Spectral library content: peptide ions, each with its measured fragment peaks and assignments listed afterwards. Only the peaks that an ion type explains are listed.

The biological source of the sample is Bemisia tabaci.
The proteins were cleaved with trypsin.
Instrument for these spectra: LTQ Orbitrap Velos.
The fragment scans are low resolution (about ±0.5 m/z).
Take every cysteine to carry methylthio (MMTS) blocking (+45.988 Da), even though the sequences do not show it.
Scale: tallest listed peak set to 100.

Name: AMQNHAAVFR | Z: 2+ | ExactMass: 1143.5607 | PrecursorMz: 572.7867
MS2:
185.05,18 <b2-H2O>
203.04,2 <b2>
408.04,11 <y7^2+>
421.42,18 <y3>
422.49,4 <y3 isotope>
471.93,29 <y8^2+>
492.32,42 <y4>
493.36,9 <y4 isotope>
537.33,46 <y9^2+>
554.21,34 <a5>
563.37,100 <y5>
582.11,14 <b5>
583.29,4 <b5 isotope>
635.28,2 <b6-H2O>
636.33,3 <b6-NH3>
653.29,23 <b6>
654.25,6 <b6 isotope>
700.36,50 <y6>
701.36,15 <y6 isotope>
724.27,16 <b7>
725.39,5 <b7 isotope>
806.33,3 <b8-NH3>
814.40,47 <y7>
815.37,17 <y7 isotope>
823.32,19 <b8>
824.37,7 <b8 isotope>
942.35,20 <y8 or a9>
953.38,2 <b9-NH3>
$$$$
Chance of being right: 0.99

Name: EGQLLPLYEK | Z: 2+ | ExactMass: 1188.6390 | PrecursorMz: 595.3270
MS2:
523.25,34 <b5-H2O>
541.24,13 <b5>
542.19,2 <b5 isotope>
638.38,2 <b6>
649.35,100 <y5>
650.31,8 <y5 isotope>
744.33,4 <y6-H2O>
762.41,23 <y6>
763.42,3 <y6 isotope>
875.44,11 <y7>
876.51,1 <y7 isotope>
$$$$
Chance of being right: 0.99

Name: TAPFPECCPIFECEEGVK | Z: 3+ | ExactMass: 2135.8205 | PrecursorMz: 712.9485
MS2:
519.60,14 <b9^2+>
561.14,9 <y5>
598.92,47 <y10^2+>
643.35,7 <b6>
649.83,13 <b11^2+>
673.34,29 <y11^2+>
792.33,19 <b7>
812.11,9 <y13^2+>
839.30,48 <y7>
840.45,12 <y7 isotope>
860.70,37 <y14^2+>
941.19,18 <b8>
942.28,5 <b8 isotope>
946.39,22 <b16^2+>
982.99,64 <y16^2+>
986.27,60 <y8>
987.35,16 <y8 isotope>
995.93,100 <b17^2+>
1151.28,29 <b10>
1152.29,8 <b10 isotope>
$$$$
Chance of being right: 0.99

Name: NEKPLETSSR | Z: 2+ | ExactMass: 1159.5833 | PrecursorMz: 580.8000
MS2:
175.15,2 <y1>
226.19,4 <b2-H2O>
262.31,10 <y2>
459.52,24 <y8^2+>
562.39,11 <y5-NH3>
565.39,30 <b5-NH3>
566.24,3 <b5-NH3 isotope>
572.24,75 <prec-H2O^2+>
675.31,2 <y6-NH3>
692.40,2 <y6>
711.34,3 <b6>
712.35,1 <b6 isotope>
789.34,100 <y7>
790.33,31 <y7 isotope>
917.46,6 <y8>
918.46,2 <y8 isotope>
$$$$
Chance of being right: 0.98

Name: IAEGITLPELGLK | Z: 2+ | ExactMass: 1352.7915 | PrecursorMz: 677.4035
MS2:
371.39,11 <b4>
456.41,15 <a5>
466.33,4 <b5-H2O>
484.32,18 <b5>
485.31,2 <b5 isotope>
567.28,15 <b6-H2O>
568.38,2 <b6-H2O isotope>
585.40,22 <b6 or y11^2+>
656.34,75 <y6>
657.38,16 <y6 isotope>
668.46,20 <prec-H2O^2+>
680.32,3 <b7-H2O>
698.39,11 <b7>
699.55,4 <b7 isotope>
769.44,25 <y7>
770.40,5 <y7 isotope>
870.45,100 <y8>
871.46,27 <y8 isotope>
924.45,3 <b9>
1040.45,15 <y10>
1041.48,5 <y10 isotope>
1169.55,8 <y11>
1207.58,4 <b12>
$$$$
Chance of being right: 0.99

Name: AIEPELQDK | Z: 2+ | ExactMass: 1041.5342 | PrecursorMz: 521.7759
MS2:
157.10,7 <a2>
185.11,16 <b2>
262.21,3 <y2>
314.37,15 <b3>
390.42,2 <y3>
429.96,19 <y7^2+>
503.41,5 <y4>
513.01,29 <prec-H2O^2+>
632.17,10 <y5>
729.38,100 <y6>
730.38,15 <y6 isotope>
858.37,44 <y7>
859.36,7 <y7 isotope>
$$$$
Chance of being right: 0.99